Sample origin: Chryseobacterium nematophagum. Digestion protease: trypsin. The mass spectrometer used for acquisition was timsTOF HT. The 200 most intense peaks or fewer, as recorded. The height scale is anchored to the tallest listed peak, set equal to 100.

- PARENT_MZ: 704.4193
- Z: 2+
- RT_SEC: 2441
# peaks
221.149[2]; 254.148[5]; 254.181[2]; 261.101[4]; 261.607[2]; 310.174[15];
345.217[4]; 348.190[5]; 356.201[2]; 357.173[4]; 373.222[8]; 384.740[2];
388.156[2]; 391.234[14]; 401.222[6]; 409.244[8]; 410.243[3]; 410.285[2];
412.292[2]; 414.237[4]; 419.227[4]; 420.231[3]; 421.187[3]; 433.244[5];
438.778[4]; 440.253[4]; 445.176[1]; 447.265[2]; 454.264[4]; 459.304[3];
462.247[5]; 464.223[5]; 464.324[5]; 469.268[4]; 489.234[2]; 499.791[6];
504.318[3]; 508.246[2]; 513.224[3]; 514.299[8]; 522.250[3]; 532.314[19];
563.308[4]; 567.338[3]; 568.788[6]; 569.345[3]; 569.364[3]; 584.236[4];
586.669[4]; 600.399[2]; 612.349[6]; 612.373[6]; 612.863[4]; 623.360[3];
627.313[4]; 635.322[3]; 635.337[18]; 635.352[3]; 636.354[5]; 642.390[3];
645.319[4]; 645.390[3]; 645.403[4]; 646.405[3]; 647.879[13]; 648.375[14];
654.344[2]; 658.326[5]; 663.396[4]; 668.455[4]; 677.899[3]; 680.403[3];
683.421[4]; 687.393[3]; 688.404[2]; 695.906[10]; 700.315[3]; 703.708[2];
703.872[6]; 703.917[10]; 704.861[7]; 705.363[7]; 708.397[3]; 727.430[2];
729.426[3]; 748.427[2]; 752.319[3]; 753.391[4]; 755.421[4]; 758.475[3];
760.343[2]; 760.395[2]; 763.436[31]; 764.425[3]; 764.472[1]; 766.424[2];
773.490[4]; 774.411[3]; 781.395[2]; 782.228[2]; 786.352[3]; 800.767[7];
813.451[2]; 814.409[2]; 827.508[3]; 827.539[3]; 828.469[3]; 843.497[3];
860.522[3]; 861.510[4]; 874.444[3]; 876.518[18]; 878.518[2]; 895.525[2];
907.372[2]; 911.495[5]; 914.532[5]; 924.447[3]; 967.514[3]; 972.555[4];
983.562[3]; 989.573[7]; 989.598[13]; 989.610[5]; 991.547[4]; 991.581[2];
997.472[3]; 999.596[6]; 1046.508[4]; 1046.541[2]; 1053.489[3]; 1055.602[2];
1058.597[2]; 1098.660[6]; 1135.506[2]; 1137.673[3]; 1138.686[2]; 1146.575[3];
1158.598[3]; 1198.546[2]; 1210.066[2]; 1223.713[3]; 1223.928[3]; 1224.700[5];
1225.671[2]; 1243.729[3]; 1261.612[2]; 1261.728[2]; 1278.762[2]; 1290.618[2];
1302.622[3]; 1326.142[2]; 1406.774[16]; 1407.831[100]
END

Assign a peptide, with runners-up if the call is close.
1. LASFLLKPEVYK [0.99]

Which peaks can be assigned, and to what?
y2 at 310.174 | y3 at 409.244 | y5 at 635.337 | y6 at 763.436 | y7 at 876.518 | y8 at 989.598 | y10 at 1223.713 | y10²⁺ at 612.349 | y11²⁺ at 647.879 | b4 at 419.227 | b5 at 532.314 | b6 at 645.403 | b7 at 773.490 | b9 at 999.596 | b10 at 1098.660 | b11 at 1261.728 | y3-H2O at 391.234 | y6-H2O²⁺ at 373.222 | y8-NH3 at 972.555 | b3-H2O at 254.148 | b4-H2O at 401.222 | b5-H2O at 514.299 | b11-H2O at 1243.729 | a5 at 504.318 | prec-NH3²⁺ at 695.906 | prec at 1407.831 | int(SFL) at 348.190 | int(KPEV) at 454.264 | int(PEVY) at 489.234 | b6 isotope at 646.405 | y11²⁺ isotope at 648.375